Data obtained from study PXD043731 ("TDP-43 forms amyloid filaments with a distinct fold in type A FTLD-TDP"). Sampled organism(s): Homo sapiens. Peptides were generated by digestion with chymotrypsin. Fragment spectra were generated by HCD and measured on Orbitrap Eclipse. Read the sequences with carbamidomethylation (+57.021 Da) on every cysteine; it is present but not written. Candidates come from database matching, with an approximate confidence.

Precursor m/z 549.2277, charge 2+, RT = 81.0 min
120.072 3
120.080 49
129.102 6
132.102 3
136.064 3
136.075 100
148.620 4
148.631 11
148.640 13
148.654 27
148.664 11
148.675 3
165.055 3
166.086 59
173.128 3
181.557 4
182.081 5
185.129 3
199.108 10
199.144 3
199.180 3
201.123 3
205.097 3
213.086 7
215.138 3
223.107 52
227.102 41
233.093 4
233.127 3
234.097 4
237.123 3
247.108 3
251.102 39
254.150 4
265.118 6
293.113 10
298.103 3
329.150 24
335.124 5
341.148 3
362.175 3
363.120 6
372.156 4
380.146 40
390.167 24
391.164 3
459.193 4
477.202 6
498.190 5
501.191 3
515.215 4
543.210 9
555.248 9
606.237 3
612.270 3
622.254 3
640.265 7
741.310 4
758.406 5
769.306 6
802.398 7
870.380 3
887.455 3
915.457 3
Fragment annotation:
120.08	Imm-F
136.08	Imm-Y
166.09	y1
199.11	int. PE-CO
223.11	a2
227.10	int. PE
233.09	b2-H2O
251.10	b2
265.12	int. YE-CO
293.11	int. YE
329.15	y2
372.16	int. EYP-H2O
380.15	b3
390.17	int. EYP
515.22	a4
543.21	b4
555.25	y4
612.27	a5
622.25	b5-H2O
640.27	b5
741.31	a6
769.31	b6
Peptide call: SYEYPEYF
Conf.: 0.99
PTMs: none | Monoisotopic mass: 1096.4389 Da | Mass error: +1.7 ppm | Explained intensity: 71% | Protein: Very-long-chain 3-oxoacyl-CoA reductase (HSD17B12, Q53GQ0) | Protein positions: 137-144 | Observed mass: 1096.441 Da | Order not fixed by the main ion series: S1-Y2